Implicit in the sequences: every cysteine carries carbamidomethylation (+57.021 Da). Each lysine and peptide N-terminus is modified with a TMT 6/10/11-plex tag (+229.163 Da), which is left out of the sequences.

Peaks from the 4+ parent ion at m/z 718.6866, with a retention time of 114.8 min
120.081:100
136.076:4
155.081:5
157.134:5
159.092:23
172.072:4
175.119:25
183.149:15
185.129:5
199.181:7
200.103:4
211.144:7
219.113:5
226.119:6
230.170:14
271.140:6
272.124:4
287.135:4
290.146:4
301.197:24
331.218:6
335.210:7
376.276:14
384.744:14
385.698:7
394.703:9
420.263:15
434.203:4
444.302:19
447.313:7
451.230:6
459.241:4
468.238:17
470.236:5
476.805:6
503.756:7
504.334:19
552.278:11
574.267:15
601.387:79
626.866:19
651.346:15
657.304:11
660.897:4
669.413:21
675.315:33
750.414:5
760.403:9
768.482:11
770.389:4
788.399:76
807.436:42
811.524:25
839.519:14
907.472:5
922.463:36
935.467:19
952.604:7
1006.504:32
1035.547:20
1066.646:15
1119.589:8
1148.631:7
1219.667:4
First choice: TIPQVALNWLIAQGNVIPIPGAK - near certain
Precursor error: +0.7 ppm | Bonds covered: 12 of 22 | Taxon: Synechococcus elongatus | Residues whose order the peaks leave open: P3-Q4, W9-I17, P18-I19
Matched peaks:
- 601.387: y4
- 811.524: y6
- 301.197: y4++
- 159.092: immonium W
- 669.413: b4
- 444.302: b2
- 504.334: y3
- 1066.646: b8
- 839.519: b6
- 230.170: intact tag
- 376.276: y1
- 768.482: b5
- 447.313: y2
- 952.604: b7
- 226.119: PGA internal
- 271.140: GNV internal
- 331.218: b1
Further peaks fit a co-eluting peptide: GGDDTLFALIDGVVTFER, 3+, precursor 718.71. Ions: y1 175.119, y3 451.230, b3 459.241, y4 552.278, b4 574.267, y5 651.346, b5 675.315, y6 750.414, b6 788.399, y7 807.436, y8 922.463, b7 935.467, b8 1006.504, y9 1035.547, b9 1119.589, y10 1148.631, y11 1219.667

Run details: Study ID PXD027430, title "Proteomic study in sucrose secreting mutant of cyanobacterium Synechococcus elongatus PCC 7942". The biological source of the sample is Synechococcus elongatus PCC 7942 = FACHB-805. Sample conditions: strain: PCC 7942. Proteins were cut into peptides with trypsin. Instrument = Q Exactive HF.